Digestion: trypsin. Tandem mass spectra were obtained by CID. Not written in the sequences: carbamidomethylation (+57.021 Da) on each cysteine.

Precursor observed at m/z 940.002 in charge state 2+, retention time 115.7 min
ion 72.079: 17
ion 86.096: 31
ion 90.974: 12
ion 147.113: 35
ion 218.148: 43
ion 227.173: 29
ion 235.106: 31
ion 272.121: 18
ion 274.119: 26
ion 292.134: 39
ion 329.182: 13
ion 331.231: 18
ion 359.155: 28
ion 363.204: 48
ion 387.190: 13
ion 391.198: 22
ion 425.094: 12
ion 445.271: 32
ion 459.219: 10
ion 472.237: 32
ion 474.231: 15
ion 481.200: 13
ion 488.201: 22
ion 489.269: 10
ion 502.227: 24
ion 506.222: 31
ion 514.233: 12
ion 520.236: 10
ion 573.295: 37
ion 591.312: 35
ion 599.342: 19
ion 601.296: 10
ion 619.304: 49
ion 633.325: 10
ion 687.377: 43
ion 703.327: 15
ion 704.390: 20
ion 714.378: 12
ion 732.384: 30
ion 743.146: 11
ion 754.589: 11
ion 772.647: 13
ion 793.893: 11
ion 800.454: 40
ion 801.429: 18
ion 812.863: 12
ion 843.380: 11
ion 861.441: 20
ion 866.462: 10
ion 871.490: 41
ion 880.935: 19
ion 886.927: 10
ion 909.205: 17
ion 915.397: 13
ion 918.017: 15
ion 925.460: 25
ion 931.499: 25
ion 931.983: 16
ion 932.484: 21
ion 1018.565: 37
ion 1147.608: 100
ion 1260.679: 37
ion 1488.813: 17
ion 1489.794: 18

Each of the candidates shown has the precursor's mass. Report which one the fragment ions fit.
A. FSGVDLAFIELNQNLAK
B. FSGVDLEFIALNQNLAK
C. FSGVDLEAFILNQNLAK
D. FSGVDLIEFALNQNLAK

D, peptide FSGVDLIEFALNQNLAK. Ion matches (b and y): 14 for A, 15 for B, 14 for C and 19 for D.

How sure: 99%
Peak identities:
mz,ion
147.113,y1
218.148,y2
331.231,y3
445.271,y4
687.377,y6
800.454,y7
871.490,y8
1018.565,y9
1147.608,y10
1260.679,y11
1488.813,y13
866.462,y16++
235.106,b2
292.134,b3
391.198,b4
506.222,b5
619.304,b6
732.384,b7
861.441,b8
274.119,b3-H2O
488.201,b5-H2O
601.296,b6-H2O
714.378,b7-H2O
591.312,a6
704.390,a7
931.499,precursor-NH3++
227.173,internal LI
272.121,internal GVD
359.155,internal SGVD
72.079,imm V
86.096,imm L/I